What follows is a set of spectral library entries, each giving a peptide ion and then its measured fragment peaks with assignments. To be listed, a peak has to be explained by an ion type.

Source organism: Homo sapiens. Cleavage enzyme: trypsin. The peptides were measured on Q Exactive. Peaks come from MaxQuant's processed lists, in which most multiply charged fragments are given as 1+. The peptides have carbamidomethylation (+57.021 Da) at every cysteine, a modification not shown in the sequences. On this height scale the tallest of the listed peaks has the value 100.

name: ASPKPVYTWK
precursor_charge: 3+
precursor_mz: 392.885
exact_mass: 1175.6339
peak_mz: [84.081, 129.102, 130.086, 131.081, 136.076, 147.112, 159.076, 159.091, 333.192, 340.196, 360.192, 397.216, 434.240, 597.303, 696.367, 793.421]
intensity: [35, 100, 10, 38, 24, 16, 26, 11, 9, 2, 3, 3, 9, 9, 2, 28]
label: ["Imm-K-NH3", "y1-H2O", "y1-NH3", "a2", "Imm-Y", "y1", "b2", "Imm-W", "y2", "y8^3", "int. PVY", "y6^2", "y3", "y4", "y5", "y6"]
Chance of being right: 0.99

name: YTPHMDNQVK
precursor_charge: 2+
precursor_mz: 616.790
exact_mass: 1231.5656
peak_mz: [101.071, 110.071, 129.102, 130.086, 136.076, 147.113, 207.124, 235.119, 237.123, 243.109, 246.180, 265.117, 357.215, 358.135, 366.157, 475.731, 476.223, 481.185, 488.282, 489.175, 526.258, 595.231, 603.310, 607.782, 612.253, 723.286, 734.351, 871.407, 968.461]
intensity: [2, 16, 23, 10, 21, 27, 10, 38, 36, 2, 8, 13, 2, 3, 2, 3, 3, 2, 7, 2, 2, 3, 10, 7, 3, 9, 41, 89, 100]
label: ["Imm-Q", "Imm-H", "y1-H2O", "y1-NH3", "Imm-Y", "y1", "int. PH-CO", "int. PH", "a2", "int. NQ", "y2", "b2", "y3-NH3", "int. DNQ", "int. PHM", "y8-H2O^2", "y8-NH3^2", "int. PHMD", "y4", "int. MDNQ", "y9-H2O^2", "int. PHMDN", "y5", "p-H2O^2", "b5-H2O", "int. PHMDNQ", "y6", "y7", "y8"]
Chance of being right: 0.99